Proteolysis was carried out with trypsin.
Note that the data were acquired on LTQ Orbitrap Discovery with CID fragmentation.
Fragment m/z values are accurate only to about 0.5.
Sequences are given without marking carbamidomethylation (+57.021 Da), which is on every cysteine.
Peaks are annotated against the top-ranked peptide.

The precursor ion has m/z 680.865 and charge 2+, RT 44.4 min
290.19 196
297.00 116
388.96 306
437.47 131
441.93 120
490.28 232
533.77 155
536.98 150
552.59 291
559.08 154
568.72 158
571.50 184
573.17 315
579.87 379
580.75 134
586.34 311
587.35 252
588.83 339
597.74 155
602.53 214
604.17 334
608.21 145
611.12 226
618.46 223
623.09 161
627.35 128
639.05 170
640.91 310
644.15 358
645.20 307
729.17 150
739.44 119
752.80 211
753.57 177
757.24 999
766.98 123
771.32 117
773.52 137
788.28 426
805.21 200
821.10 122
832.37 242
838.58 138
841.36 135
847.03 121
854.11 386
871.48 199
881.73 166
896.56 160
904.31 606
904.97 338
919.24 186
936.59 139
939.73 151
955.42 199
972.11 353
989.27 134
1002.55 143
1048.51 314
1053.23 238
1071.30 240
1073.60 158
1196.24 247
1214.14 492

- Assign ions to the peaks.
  [(290.19, "y2"), (388.96, "y3"), (490.28, "y4"), (604.17, "y5"), (788.28, "y7"), (919.24, "y8"), (1048.51, "y9"), (588.83, "y10 2+"), (441.93, "b4"), (573.17, "b5"), (757.24, "b7"), (871.48, "b8"), (972.11, "b9"), (1071.30, "b10"), (771.32, "y7-NH3")]

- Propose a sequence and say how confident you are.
  1. ALQEMLANTVE[Methyl]K - probable, 85%
2. none of these - outside chance, 15%